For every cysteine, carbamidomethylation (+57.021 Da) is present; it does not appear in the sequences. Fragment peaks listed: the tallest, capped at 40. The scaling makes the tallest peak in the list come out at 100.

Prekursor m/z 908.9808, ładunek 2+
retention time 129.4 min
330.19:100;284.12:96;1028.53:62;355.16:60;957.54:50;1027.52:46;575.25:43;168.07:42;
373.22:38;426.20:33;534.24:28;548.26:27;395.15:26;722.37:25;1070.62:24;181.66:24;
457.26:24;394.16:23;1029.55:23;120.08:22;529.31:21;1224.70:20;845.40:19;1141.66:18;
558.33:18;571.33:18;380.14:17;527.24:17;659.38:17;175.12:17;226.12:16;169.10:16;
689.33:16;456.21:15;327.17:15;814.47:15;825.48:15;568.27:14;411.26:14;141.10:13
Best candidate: LPVTLFTAGGIATPADAAM
Estimated confidence: highly likely, 90%
PTMs: none | Chemical formula: C82H133N19O25S | Calculated mass: 1815.9441 Da | Matched intensity: 18% | Bond coverage: 5 of 18 | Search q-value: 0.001 | Taxon: Mycobacterium tuberculosis | Specificity: one end was not made by the enzyme
Marked peaks:
330.19:100 none;284.12:96 none;1028.53:62 none;355.16:60 none;957.54:50 b10;1027.52:46 none;575.25:43 y6;168.07:42 none;
373.22:38 none;426.20:33 none;534.24:28 none;548.26:27 none;395.15:26 none;722.37:25 none;1070.62:24 b11;181.66:24 none;
457.26:24 none;394.16:23 none;1029.55:23 none;120.08:22 imm(F);529.31:21 none;1224.70:20 b13-18;845.40:19 none;1141.66:18 b12;
558.33:18 none;571.33:18 none;380.14:17 none;527.24:17 none;659.38:17 none;175.12:17 none;226.12:16 none;169.10:16 none;
689.33:16 none;456.21:15 none;327.17:15 none;814.47:15 none;825.48:15 b8-18;568.27:14 none;411.26:14 b4;141.10:13 none

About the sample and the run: Organism(s): Mycobacterium tuberculosis H37Rv. Digestion was done with trypsin. Measured on Orbitrap Eclipse.